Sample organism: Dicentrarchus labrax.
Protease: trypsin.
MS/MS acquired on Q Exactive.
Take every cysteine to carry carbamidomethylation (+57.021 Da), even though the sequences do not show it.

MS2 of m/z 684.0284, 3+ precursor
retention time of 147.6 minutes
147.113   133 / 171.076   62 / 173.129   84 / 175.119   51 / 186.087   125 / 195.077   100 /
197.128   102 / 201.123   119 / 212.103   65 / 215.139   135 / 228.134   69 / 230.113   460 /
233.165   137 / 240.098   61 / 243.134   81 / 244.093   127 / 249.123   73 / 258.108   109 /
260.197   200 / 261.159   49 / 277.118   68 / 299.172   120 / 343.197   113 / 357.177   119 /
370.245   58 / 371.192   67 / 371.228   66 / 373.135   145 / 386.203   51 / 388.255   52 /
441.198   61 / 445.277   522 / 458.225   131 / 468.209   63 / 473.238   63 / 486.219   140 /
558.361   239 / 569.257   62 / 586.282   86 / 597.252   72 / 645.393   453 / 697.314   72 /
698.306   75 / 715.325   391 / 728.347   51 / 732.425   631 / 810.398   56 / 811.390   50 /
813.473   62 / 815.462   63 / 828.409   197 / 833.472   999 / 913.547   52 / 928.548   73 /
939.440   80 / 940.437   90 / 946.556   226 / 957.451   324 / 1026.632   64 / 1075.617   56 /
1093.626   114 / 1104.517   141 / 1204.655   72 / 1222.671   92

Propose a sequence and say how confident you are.
TQLDQEIEFLTSSIGQLK - confident

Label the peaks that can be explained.
  147.113 y1+
  173.129 internal SI-CO
  186.087 internal GQ
  197.128 internal LT-H2O
  201.123 internal SI
  212.103 b2-H2O+
  215.139 internal LT
  230.113 b2+
  233.165 internal FL-CO
  240.098 internal QE-H2O
  243.134 internal EI
  244.093 internal DQ
  249.123 internal EF-CO
  258.108 internal QE
  260.197 y2+
  261.159 internal FL
  277.118 internal EF
  299.172 internal IGQ
  343.197 b3+
  357.177 internal QLD
  370.245 y3-H2O+
  371.192 internal QEI
  371.228 y3-NH3+
  373.135 internal DQE
  386.203 internal SIGQ
  388.255 y3+
  441.198 b4-NH3+
  445.277 y4+
  458.225 b4+
  486.219 internal LDQE
  558.361 y5+
  569.257 b5-NH3+
  586.282 b5+
  645.393 y6+
  697.314 b6-H2O+
  715.325 b6+
  732.425 y7+
  810.398 b7-H2O+
  811.390 b7-NH3+
  815.462 y8-H2O+
  828.409 b7+
  833.472 y8+
  928.548 y9-H2O+
  939.440 b8-H2O+
  940.437 b8-H2O+ 13C
  946.556 y9+
  957.451 b8+
  1075.617 y10-H2O+
  1093.626 y10+
  1104.517 b9+
  1204.655 y11-H2O+
  1222.671 y11+

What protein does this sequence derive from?
Prefoldin 5 (A0A8P4GFZ6), residues 18 to 35.